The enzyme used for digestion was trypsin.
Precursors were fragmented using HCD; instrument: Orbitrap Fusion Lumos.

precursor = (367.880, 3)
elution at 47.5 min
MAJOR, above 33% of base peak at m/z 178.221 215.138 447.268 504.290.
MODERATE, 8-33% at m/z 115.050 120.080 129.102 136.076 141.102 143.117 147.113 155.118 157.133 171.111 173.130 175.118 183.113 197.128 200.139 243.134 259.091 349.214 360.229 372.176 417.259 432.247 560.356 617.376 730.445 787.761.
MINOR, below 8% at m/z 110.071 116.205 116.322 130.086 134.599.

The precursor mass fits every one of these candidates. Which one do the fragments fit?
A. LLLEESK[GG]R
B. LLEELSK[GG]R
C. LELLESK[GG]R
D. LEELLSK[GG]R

Final answer: D, LEELLSK[GG]R. Ion types: b and y; matched: 3 for A, 4 for B, 4 for C and 7 for D.

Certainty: confident, 99%
Fragment matches: y1 175.118; a2 215.138; b2 243.134; b3 372.176; y2 417.259; y3 504.290; y4 617.376; y5 730.445